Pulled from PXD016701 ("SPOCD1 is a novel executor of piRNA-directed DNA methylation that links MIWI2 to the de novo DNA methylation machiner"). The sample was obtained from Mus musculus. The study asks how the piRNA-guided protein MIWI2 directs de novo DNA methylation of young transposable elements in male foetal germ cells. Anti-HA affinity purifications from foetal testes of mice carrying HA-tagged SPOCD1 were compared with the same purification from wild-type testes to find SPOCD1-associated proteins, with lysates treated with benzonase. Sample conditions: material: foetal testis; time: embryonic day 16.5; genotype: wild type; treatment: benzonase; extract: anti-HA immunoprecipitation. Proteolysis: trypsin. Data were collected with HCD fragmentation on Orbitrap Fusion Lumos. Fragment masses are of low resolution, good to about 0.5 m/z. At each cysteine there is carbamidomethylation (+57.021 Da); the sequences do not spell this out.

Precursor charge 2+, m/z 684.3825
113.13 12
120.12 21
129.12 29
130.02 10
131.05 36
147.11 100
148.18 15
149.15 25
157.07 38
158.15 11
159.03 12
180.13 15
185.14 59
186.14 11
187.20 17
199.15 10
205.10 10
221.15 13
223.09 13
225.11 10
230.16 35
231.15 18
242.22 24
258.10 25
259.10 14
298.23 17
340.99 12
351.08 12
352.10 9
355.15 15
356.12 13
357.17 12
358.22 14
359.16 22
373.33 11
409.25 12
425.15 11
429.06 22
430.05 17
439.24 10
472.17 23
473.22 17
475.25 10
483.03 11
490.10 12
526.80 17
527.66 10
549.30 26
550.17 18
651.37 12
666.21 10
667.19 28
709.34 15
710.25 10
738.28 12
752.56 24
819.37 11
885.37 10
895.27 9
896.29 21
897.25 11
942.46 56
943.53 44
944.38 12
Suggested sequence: AIIQGFSYDLLK [0.99]
Precursor error: +0.6 ppm
Bonds covered: 8 of 11
Species: Mus musculus
Observed mass: 1366.750 Da
Annotation: 147.11 is y1, 373.33 is y3, 651.37 is y5, 738.28 is y6, 885.37 is y7, 942.46 is y8, 185.14 is b2, 298.23 is b3, 129.12 is y1-H2O, 242.22 is y2-H2O, 409.25 is b4-NH3, 157.07 is a2, 120.12 is Imm-F